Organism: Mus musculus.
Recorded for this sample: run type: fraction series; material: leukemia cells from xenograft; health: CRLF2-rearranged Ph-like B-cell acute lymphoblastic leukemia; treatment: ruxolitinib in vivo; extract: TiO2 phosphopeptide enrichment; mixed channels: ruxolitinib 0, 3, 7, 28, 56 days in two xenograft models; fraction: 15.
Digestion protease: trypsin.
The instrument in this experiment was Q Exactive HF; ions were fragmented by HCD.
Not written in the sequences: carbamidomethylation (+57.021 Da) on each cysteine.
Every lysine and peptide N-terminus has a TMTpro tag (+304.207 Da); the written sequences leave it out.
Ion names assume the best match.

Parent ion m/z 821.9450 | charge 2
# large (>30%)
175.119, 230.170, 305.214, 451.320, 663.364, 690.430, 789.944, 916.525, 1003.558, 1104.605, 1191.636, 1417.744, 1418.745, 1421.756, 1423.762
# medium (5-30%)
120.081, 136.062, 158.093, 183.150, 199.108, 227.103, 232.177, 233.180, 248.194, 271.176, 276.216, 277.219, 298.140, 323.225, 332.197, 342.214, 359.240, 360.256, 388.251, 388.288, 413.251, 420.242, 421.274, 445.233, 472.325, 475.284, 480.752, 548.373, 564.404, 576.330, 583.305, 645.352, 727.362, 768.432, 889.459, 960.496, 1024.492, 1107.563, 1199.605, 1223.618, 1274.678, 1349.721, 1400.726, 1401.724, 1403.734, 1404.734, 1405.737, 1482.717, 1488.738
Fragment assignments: y1 +R = 175.119, y3 +AL = 359.240, y4 +L = 472.325, y6 +AF = 690.430, y8 +PE = 916.525, y9 +S = 1003.558, y10 +T = 1104.605, y11 +S = 1191.636, b4 = 727.362, b7 +PEA = 1024.492, y1-17 = 158.093, y2-17 = 271.176, y3-17 = 342.214, b2-64 = 475.284, b3-64 = 576.330, b4-64 = 663.364, b6-64 = 889.459, b7-64 = 960.496, b8-64 = 1107.563, prec-64^2+ = 789.944, int PEA = 298.140, int AFL = 332.197, imm. F = 120.081, intact tag = 305.214
Shortlist:
1) M[+15.9949]STSPEAFLALR, 99%
PTMs: oxidation on M1; Chemical formula: C66[13C]7H120N16[15N]2O22S; Calculated mass: 1641.8721 Da; Precursor error: +2.0 ppm; Backbone bonds with an ion: 9 of 11; Taxon: Mus musculus; Order not shown by the fragments: P5-E6, A10-L11